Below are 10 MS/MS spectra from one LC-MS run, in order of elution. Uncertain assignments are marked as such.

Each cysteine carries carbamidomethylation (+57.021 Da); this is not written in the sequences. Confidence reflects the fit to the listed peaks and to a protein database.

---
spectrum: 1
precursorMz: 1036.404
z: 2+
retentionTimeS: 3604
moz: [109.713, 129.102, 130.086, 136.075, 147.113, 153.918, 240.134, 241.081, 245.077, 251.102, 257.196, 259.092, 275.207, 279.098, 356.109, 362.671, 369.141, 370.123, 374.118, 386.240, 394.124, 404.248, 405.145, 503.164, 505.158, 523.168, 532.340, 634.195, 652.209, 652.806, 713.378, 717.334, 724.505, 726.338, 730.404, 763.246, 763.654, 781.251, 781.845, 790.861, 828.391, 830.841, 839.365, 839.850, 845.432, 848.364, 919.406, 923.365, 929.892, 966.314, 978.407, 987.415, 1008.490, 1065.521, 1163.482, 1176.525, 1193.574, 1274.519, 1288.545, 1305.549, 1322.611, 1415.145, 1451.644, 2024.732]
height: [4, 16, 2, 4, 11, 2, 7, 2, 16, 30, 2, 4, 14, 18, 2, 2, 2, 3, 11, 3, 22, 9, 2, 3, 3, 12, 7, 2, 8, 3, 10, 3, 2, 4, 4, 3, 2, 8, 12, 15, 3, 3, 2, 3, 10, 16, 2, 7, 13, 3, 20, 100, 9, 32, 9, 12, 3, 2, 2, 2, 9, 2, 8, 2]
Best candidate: DYDEEEQGYDS[+79.9663]EKEKK
How sure: 0.99
Alternatives: none
Mods: phosphorylation on S11 | Chemical formula: C83H123N20O40P | Monoisotopic mass: 2070.7943 Da | Matched intensity: 81% | Precursor neutral mass: 2070.793 Da
Peak labels: y1-H2O at 129.10, y1-NH3 at 130.09, Imm-Y at 136.08, y1 at 147.11, EE-H2O internal at 241.08, DE internal at 245.08, a2 at 251.10, y2-H2O at 257.20, EE internal at 259.09, y2 at 275.21, b2 at 279.10, DEE-H2O internal at 356.11, DEE internal at 374.12, y3-H2O at 386.24, b3 at 394.12, y3 at 404.25, DEEE internal at 503.16, b4-H2O at 505.16, b4 at 523.17, y4 at 532.34, b5-H2O at 634.20, b5 at 652.21, y12-H3PO4(2+) at 726.34, y6-H3PO4 at 730.40, b6-H2O at 763.25, b6 at 781.25, y13-H3PO4(2+) at 790.86, y6 at 828.39, y13-H2O(2+) at 830.84, y13(2+) at 839.85, y7-H3PO4 at 845.43, y14-H3PO4(2+) at 848.36, y15-H3PO4(2+) at 929.89, b8 at 966.31, precursor-H3PO4(2+) at 987.42, y8-H3PO4 at 1008.49, y9-H3PO4 at 1065.52, y9 at 1163.48, y10-H3PO4 at 1193.57, y10-NH3 at 1274.52, y11-H3PO4 at 1322.61, y12-H3PO4 at 1451.64

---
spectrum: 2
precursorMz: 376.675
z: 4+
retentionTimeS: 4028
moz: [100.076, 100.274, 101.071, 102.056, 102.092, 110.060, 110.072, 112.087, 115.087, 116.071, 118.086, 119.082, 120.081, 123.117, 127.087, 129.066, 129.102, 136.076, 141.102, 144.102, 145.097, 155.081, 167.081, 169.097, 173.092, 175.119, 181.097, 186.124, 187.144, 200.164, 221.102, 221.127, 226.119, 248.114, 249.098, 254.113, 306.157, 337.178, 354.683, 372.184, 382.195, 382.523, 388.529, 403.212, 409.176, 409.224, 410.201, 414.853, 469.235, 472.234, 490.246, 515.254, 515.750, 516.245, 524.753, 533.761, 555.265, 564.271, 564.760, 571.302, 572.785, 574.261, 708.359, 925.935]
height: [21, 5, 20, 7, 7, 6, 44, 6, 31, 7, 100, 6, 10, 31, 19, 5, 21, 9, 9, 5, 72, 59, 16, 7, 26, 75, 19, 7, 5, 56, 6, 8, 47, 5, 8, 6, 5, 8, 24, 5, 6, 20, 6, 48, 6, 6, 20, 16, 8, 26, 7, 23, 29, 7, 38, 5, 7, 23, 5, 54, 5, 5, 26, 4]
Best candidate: ATAPQTQHVS[+79.9663]PMR
How sure: 0.99
Alternatives: none
Mods: phosphorylation on S10 | Chemical formula: C59H99N20O22PS | Monoisotopic mass: 1502.6701 Da | Matched intensity: 45% | Precursor neutral mass: 1502.671 Da
Peak labels: Imm-Q at 101.07, Imm-H at 110.07, Imm-R-NH3 at 112.09, AP-CO internal at 141.10, a2 at 145.10, b2-H2O at 155.08, AP internal at 169.10, b2 at 173.09, y1 at 175.12, b3-H2O at 226.12, y2 at 306.16, y6-H3PO4(2+) at 354.68, y3 at 403.21, b5 at 469.24, y4-H3PO4 at 472.23, y5-H3PO4 at 571.30, y6-H3PO4 at 708.36

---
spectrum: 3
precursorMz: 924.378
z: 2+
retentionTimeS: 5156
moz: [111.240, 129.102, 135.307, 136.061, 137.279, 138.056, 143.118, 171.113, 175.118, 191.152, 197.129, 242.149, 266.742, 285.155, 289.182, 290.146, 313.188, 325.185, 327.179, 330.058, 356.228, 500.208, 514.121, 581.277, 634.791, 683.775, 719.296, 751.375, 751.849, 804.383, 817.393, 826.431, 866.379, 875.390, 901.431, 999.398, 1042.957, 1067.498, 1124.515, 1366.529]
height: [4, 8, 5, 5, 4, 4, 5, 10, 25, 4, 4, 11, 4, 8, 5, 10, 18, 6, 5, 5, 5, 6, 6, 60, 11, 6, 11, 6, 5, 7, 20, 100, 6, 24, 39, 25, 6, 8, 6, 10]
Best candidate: VAAAAGSGPS[+79.9663]PPGS[+79.9663]PGHDR
How sure: 0.95
Alternatives: VAAAAGS[+79.9663]GPSPPGS[+79.9663]PGHDR - 0.05
Too few site-determining ions to place the modification firmly.
Mods: phosphorylation on S10 and phosphorylation on S14 | Chemical formula: C70H112N24O31P2 | Monoisotopic mass: 1846.7401 Da | Matched intensity: 54% | Precursor neutral mass: 1846.741 Da
Peak labels, taking the likeliest candidate: a2 at 143.12, b2 at 171.11, y1 at 175.12, b3 at 242.15, AAAA internal at 285.16, y2 at 290.15, b4 at 313.19, y9(2+) at 500.21, y5 at 581.28, y14-H3PO4(2+) at 683.78, y15-H3PO4(2+) at 719.30, b10-H3PO4 at 751.38, y8-H3PO4 at 804.38, precursor-H3PO4(2+) at 875.39, y9-H3PO4 at 901.43, y9 at 999.40, y14-H3PO4 at 1366.53

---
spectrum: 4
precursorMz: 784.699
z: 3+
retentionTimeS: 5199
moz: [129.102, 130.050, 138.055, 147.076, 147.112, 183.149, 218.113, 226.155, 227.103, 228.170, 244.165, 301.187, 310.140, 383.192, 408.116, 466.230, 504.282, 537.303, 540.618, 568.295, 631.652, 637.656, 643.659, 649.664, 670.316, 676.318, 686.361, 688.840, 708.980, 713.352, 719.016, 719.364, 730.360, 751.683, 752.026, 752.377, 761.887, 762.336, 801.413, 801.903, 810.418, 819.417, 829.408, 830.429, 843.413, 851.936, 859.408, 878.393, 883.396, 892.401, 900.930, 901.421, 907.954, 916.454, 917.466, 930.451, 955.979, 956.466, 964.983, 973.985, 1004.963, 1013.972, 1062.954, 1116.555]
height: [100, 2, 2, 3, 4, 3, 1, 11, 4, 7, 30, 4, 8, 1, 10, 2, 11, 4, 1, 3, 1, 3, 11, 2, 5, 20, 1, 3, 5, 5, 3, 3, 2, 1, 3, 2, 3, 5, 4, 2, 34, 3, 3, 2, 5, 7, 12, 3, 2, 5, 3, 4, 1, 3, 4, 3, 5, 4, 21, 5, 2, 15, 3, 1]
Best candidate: VKPET[+79.9663]PPRQSHSGSIS[+79.9663]PYPK
How sure: 0.70
Alternatives: VKPET[+79.9663]PPRQSHSGS[+79.9663]ISPYPK - 0.15; VKPET[+79.9663]PPRQSHS[+79.9663]GSISPYPK - 0.10
Too few site-determining ions to place the modification firmly.
Precursor neutral mass: 2351.075 Da
Peak labels, taking the likeliest candidate: y1-H2O at 129.10, y1 at 147.11, y2-H2O at 226.16, b2 at 228.17, y2 at 244.17, PET[+79.9663] internal at 408.12, y4 at 504.28, b5-H3PO4 at 537.30, y18(3+) at 708.98, y14-H3PO4(2+) at 761.89, y15-H3PO4(2+) at 810.42, y15(2+) at 859.41, y16-H3PO4(2+) at 900.93, y9-H3PO4 at 917.47, y18-H3PO4(2+) at 1013.97, y18(2+) at 1062.95

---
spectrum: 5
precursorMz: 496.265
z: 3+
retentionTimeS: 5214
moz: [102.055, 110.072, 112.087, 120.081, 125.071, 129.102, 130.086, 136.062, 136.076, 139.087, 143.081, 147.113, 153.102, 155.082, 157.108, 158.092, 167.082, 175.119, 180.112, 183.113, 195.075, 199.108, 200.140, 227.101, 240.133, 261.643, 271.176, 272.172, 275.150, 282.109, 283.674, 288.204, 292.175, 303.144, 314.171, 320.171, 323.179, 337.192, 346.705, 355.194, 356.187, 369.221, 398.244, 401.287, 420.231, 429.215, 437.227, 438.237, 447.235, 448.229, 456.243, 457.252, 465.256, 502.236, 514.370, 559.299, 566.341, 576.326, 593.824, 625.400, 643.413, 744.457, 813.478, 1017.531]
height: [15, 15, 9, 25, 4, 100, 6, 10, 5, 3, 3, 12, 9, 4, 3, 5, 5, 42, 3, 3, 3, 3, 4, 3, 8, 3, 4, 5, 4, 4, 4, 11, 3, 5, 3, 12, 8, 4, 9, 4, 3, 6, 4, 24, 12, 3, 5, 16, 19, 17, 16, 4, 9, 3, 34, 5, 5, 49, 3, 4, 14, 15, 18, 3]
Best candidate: RYQKS[+79.9663]TELLIR
How sure: 0.95
Alternatives: none
Mods: phosphorylation on S5 | Chemical formula: C62H108N19O21P | Monoisotopic mass: 1485.7705 Da | Matched intensity: 46% | Precursor neutral mass: 1485.773 Da
Peak labels: Imm-E at 102.06, Imm-R-NH3 at 112.09, Imm-Y at 136.08, y1-H2O at 157.11, y1-NH3 at 158.09, y1 at 175.12, y2-NH3 at 271.18, y2 at 288.20, a2 at 292.18, b2-NH3 at 303.14, b2 at 320.17, b5-H3PO4(2+) at 323.18, y3 at 401.29, a3 at 420.23, b3 at 448.23, y4 at 514.37, b4-NH3 at 559.30, b4 at 576.33, y5-H2O at 625.40, y5 at 643.41, y6 at 744.46, y7-H3PO4 at 813.48

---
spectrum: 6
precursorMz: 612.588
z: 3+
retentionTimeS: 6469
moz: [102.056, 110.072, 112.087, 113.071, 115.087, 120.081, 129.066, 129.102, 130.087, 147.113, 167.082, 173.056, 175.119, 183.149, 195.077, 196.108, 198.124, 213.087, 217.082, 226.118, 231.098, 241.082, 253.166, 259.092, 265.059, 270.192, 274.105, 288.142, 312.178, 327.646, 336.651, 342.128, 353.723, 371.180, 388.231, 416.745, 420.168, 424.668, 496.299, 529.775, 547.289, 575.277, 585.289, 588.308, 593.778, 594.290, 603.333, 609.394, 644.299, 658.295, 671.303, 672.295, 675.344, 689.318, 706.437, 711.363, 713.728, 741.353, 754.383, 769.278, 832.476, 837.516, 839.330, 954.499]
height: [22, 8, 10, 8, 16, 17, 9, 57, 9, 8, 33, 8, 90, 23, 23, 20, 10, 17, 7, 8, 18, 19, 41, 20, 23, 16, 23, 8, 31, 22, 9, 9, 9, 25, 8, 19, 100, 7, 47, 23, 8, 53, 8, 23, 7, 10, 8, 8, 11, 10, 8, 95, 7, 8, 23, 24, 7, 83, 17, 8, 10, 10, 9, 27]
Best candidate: TSSKESS[+79.9663]PIPS[+79.9663]PTSDR
How sure: 0.40
Alternatives: TS[+79.9663]SKESSPIPS[+79.9663]PTSDR - 0.15; TSS[+79.9663]KESSPIPS[+79.9663]PTSDR - 0.15; TSSKES[+79.9663]SPIPS[+79.9663]PTSDR - 0.10
Too few site-determining ions to place the modification firmly.
Precursor neutral mass: 1834.742 Da
Peak labels, taking the likeliest candidate: Imm-E at 102.06, Imm-R-NH3 at 112.09, y1 at 175.12, y5(2+) at 288.14, y7-H3PO4(2+) at 371.18, y7(2+) at 420.17, y5 at 575.28, y6-H3PO4 at 644.30, y7-H3PO4 at 741.35, b7-H2O at 769.28, y7 at 839.33

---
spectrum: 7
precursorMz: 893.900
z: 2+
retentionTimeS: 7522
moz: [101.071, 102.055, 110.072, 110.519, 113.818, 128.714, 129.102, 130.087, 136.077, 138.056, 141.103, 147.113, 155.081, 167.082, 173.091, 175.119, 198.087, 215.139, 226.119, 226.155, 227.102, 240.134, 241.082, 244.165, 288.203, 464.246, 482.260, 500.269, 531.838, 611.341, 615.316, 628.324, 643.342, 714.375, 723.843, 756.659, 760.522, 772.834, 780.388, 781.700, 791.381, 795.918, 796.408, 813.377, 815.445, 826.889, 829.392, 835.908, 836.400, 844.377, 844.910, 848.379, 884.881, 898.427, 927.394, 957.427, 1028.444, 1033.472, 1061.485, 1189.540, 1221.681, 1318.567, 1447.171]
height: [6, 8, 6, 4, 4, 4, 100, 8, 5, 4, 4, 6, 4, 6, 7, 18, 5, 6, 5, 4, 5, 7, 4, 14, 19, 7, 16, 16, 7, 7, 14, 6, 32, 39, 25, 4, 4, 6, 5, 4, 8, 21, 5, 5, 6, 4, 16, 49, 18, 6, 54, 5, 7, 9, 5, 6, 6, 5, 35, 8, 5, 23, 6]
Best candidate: ELKEQYS[+79.9663]DAPEEIR
How sure: 0.99
Alternatives: none
Mods: phosphorylation on S7 | Chemical formula: C73H116N19O31P | Monoisotopic mass: 1785.7822 Da | Matched intensity: 48% | Precursor neutral mass: 1785.785 Da
Peak labels: Imm-Q at 101.07, a1 at 102.06, Imm-Y at 136.08, y1 at 175.12, a2 at 215.14, PE internal at 227.10, y2 at 288.20, b4-H2O at 482.26, b4 at 500.27, b5 at 628.32, y5 at 643.34, y6 at 714.38, y12-H3PO4(2+) at 723.84, y12(2+) at 772.83, y13-H3PO4(2+) at 780.39, b6 at 791.38, y7 at 829.39, precursor-H3PO4(2+) at 844.91, precursor-H2O(2+) at 884.88, y8-H3PO4 at 898.43, y9-H3PO4 at 1061.49, y10-H3PO4 at 1189.54, y11-H3PO4 at 1318.57

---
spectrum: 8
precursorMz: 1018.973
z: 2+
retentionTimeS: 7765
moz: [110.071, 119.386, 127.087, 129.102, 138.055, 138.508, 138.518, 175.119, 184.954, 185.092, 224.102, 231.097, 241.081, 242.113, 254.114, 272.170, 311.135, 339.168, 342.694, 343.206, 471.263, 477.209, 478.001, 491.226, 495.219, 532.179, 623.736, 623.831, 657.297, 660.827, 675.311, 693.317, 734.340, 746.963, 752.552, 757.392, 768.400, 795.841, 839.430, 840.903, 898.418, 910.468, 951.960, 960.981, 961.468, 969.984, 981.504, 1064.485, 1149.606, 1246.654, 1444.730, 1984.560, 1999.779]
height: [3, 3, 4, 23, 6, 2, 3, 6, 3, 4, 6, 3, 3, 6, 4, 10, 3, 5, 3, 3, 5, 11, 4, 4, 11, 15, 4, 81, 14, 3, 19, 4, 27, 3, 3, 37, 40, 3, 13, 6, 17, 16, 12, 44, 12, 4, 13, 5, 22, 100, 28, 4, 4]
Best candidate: GPSPSS[+79.9663]PTPPAAAAPAEQAPR
How sure: 0.95
Alternatives: none
Mods: phosphorylation on S6 | Chemical formula: C84H134N25O32P | Monoisotopic mass: 2035.9364 Da | Matched intensity: 64% | Precursor neutral mass: 2035.931 Da
Peak labels: a2 at 127.09, y1 at 175.12, PS internal at 185.09, b3-H2O at 224.10, b3 at 242.11, y2 at 272.17, b4 at 339.17, y3 at 343.21, y4 at 471.26, b6-H3PO4 at 495.22, y13(2+) at 623.83, b8-H3PO4 at 693.32, y16-H3PO4(2+) at 757.39, y7 at 768.40, y8 at 839.43, y17-H2O(2+) at 840.90, y18(2+) at 898.42, y9 at 910.47, precursor-H3PO4(2+) at 969.98, y10 at 981.50, y12 at 1149.61, y13 at 1246.65, y15 at 1444.73

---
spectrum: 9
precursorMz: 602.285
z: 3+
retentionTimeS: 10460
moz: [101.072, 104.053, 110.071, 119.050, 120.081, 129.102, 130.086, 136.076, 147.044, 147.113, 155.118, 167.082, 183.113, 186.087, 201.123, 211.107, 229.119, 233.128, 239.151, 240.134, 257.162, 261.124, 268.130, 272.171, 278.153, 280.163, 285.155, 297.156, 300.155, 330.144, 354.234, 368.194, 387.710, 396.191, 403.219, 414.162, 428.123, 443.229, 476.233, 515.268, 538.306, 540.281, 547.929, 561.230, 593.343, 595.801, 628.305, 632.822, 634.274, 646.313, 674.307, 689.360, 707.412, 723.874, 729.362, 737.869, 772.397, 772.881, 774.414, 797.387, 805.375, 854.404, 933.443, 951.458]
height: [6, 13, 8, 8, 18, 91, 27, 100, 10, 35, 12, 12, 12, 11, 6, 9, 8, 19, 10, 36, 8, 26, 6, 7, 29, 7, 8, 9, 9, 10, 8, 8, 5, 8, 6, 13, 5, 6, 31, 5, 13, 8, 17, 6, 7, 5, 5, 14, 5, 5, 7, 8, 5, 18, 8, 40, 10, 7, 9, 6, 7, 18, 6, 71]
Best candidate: YPS[+79.9663]LGQKPGGSDFLMK
How sure: 0.99
Alternatives: none
Mods: phosphorylation on S3 | Chemical formula: C78H122N19O26PS | Monoisotopic mass: 1803.8267 Da | Matched intensity: 68% | Precursor neutral mass: 1803.833 Da
Peak labels: Imm-Q at 101.07, Imm-M at 104.05, Imm-F at 120.08, y1-H2O at 129.10, y1-NH3 at 130.09, Imm-Y at 136.08, y1 at 147.11, GQ internal at 186.09, a2 at 233.13, QK internal at 257.16, b2 at 261.12, y2 at 278.15, b3-H3PO4 at 330.14, PGGSD internal at 414.16, b3 at 428.12, b4-H3PO4 at 443.23, y9(2+) at 476.23, y4 at 538.31, y10(2+) at 540.28, y15(3+) at 547.93, PGGSDF internal at 561.23, y11-NH3(2+) at 595.80, b6-H3PO4 at 628.31, y12(2+) at 632.82, b12(2+) at 634.27, y13(2+) at 689.36, y14-H3PO4(2+) at 723.87, y15-H3PO4(2+) at 772.40, y7 at 797.39, y8 at 854.40, y9-H2O at 933.44, y9 at 951.46

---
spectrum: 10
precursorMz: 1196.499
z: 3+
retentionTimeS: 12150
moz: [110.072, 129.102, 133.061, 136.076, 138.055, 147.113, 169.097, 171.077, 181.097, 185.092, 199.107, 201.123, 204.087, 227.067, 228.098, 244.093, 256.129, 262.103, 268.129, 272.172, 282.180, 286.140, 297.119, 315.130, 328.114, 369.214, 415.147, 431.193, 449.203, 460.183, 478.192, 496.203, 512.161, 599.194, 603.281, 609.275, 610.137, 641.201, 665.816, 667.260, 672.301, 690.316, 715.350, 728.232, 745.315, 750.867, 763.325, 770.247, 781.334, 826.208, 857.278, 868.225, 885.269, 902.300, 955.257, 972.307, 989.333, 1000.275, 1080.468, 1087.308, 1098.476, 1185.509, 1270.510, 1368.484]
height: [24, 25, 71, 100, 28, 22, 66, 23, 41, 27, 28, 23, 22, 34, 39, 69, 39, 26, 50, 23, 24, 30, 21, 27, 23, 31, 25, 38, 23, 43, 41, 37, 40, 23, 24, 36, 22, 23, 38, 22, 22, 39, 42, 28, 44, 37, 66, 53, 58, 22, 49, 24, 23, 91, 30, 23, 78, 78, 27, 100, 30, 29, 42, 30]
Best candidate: GSTYSPTSPGYSPTSPTYSLTSPAISPDDS[+79.9663]DEEN
How sure: 0.90
Alternatives: none
Mods: phosphorylation on S30 | Chemical formula: C149H220N35O66P | Monoisotopic mass: 3586.4672 Da | Matched intensity: 61% | Precursor neutral mass: 3586.475 Da
Peak labels: y1 at 133.06, Imm-Y at 136.08, PA internal at 169.10, PT-H2O internal at 181.10, SP internal at 185.09, PT internal at 199.11, SL internal at 201.12, b3-H2O at 228.10, y2-H2O at 244.09, SPA internal at 256.13, y2 at 262.10, SPT-H2O internal at 268.13, PAI internal at 282.18, SPT internal at 286.14, PDD internal at 328.11, SPAI internal at 369.21, SPDD internal at 415.15, TYSP internal at 449.20, b5-H2O at 478.19, b5 at 496.20, PTSPGY internal at 603.28, PDDS[+79.9663]D internal at 610.14, b8-H2O at 763.33, b8 at 781.33, y8-H3PO4 at 902.30, y9-H3PO4 at 989.33, y8 at 1000.28, b11-H2O at 1080.47, y9 at 1087.31, b11 at 1098.48, b12 at 1185.51, y12-H3PO4 at 1270.51, y12 at 1368.48

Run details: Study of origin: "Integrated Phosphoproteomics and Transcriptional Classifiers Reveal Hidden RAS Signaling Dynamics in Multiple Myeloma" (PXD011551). Derived from Homo sapiens. The sample: health: multiple myeloma; strain: AMO-1; extract: phosphopeptide enrichment (Fe3+-IMAC). Protein digestion was performed with trypsin. Mass spectrometer: Q Exactive Plus. Fragmentation method: HCD.